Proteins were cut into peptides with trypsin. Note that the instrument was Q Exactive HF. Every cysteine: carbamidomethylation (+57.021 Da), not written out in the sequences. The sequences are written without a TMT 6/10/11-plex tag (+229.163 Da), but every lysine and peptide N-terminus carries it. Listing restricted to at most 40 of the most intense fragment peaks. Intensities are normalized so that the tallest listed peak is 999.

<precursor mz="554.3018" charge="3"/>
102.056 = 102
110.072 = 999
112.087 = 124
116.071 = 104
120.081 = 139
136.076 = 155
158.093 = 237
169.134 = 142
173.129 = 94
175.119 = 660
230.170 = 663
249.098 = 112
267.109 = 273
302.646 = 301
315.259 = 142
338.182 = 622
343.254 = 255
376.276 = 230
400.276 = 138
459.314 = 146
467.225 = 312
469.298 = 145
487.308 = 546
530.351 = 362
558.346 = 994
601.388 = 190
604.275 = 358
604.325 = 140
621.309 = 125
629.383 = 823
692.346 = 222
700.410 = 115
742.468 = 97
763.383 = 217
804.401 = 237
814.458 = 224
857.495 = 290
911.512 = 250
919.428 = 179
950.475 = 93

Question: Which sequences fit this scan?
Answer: LGSAALDSIHEYR (99%)

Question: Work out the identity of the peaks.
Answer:
m/z 102.056: imm. E
m/z 110.072: imm. H
m/z 112.087: imm. R-NH3
m/z 136.076: imm. Y
m/z 158.093: y1-NH3
m/z 175.119: y1
m/z 230.170: whole tag
m/z 249.098: HE-H2O internal
m/z 267.109: HE internal
m/z 302.646: y4++
m/z 315.259: a1
m/z 338.182: y2
m/z 343.254: b1
m/z 400.276: b2
m/z 459.314: a3
m/z 467.225: y3
m/z 469.298: b3-H2O
m/z 487.308: b3
m/z 530.351: a4
m/z 558.346: b4
m/z 601.388: a5
m/z 629.383: b5
m/z 742.468: b6
m/z 804.401: y6
m/z 857.495: b7
m/z 919.428: y7

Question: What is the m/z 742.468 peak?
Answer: m/z: 742.468 | Ion: b6 | Description: the first 6 residues (LGSAAL), charge 1+

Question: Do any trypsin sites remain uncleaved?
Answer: Missed cleavages: none.

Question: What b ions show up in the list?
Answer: b1, b2, b3, b4, b5, b6 and b7.

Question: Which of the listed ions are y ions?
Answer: y1, y2, y3, y4, y6 and y7.